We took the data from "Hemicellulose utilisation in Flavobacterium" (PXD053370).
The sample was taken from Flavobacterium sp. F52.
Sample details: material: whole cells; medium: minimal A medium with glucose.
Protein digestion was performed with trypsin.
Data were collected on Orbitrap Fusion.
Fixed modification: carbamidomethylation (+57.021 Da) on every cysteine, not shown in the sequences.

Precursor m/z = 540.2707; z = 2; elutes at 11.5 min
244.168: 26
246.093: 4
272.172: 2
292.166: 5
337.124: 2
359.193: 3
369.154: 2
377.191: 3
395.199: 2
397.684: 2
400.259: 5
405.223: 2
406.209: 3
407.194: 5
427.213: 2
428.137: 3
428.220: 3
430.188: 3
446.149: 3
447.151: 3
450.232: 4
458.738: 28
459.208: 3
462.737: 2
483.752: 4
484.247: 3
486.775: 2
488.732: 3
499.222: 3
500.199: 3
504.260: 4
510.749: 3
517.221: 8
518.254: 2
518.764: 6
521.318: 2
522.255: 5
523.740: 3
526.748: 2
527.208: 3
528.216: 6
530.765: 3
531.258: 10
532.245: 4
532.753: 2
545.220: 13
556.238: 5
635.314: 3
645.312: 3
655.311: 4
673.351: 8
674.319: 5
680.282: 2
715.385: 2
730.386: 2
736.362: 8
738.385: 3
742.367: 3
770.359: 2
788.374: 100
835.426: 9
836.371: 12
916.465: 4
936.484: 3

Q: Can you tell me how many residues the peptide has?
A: 10 amino acid residues.

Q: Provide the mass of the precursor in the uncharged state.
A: 1078.527 Da, where the mass equals 2 times (m/z − 1.00728).

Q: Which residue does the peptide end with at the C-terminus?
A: K = lysine.

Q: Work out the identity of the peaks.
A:
  244.168 y2
  292.166 b2
  369.154 b7++
  400.259 y4
  407.194 b3
  450.232 y9-NH3++
  458.738 y9++
  531.258 prec-H2O++
  673.351 y7
  680.282 b6
  770.359 y8-H2O
  788.374 y8
  836.371 b8
  916.465 y9

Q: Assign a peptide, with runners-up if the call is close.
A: YKDGSEGVPK (99%)

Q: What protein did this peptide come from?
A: Catalase-peroxidase (katG, A0ABY0LPS5, Flavobacterium anhuiense), residues 205 to 214.

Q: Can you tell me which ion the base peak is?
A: Identity of m/z 788.374: y8 - the last 8 residues (DGSEGVPK), charge 1+.

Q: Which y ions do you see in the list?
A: y2, y4, y7, y8 and y9.

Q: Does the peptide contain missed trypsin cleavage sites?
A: The sequence shows 1: after K2.